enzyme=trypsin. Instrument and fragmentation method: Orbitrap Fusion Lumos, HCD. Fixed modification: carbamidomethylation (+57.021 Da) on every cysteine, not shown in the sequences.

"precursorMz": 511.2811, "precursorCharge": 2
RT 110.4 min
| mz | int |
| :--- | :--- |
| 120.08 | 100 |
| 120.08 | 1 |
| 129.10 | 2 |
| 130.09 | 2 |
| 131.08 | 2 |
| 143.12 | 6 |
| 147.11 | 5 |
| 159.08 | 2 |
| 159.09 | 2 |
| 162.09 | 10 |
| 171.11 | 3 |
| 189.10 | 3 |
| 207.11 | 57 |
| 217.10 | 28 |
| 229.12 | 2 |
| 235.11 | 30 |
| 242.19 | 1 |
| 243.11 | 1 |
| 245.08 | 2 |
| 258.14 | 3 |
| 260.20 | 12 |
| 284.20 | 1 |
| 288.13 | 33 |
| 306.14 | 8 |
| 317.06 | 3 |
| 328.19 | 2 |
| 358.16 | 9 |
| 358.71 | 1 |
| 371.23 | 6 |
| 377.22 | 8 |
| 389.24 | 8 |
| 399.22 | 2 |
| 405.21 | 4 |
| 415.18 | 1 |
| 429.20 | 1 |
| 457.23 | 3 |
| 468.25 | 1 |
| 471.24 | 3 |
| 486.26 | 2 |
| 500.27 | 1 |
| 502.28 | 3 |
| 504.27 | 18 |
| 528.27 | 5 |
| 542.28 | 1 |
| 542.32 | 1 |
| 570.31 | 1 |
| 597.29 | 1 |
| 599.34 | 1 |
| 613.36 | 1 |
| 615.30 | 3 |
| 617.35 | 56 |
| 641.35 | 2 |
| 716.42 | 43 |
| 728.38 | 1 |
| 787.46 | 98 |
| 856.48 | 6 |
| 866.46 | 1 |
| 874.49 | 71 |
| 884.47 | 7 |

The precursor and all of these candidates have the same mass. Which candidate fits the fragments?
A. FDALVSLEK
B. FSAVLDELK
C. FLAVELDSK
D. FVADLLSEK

(B)

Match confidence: high, 99%
Annotated peaks: {"y_1": 147.11, "y_2": 260.20, "y_3": 389.24, "y_4": 504.27, "y_5": 617.35, "y_6": 716.42, "y_6^2": 358.71, "y_7": 787.46, "y_8": 874.49, "b_2": 235.11, "b_3": 306.14, "b_4": 405.21, "y_1-18": 129.10, "y_1-17": 130.09, "y_2-18": 242.19, "y_3-18": 371.23, "y_4-18": 486.26, "y_5-18": 599.34, "y_8-18": 856.48, "b_2-18": 217.10, "b_3-18": 288.13, "a_2": 207.11, "a_4": 377.22, "prec-18^2": 502.28, "int SA-28": 131.08, "int AV-28": 143.12, "int SA": 159.08, "int AV": 171.11, "int LD": 229.12, "int DE": 245.08, "int SAV": 258.14, "int AVL": 284.20, "int VLD": 328.19, "int LDE": 358.16, "int AVLD": 399.22, "int VLDE": 457.23, "int LDEL": 471.24, "immonium F": 120.08}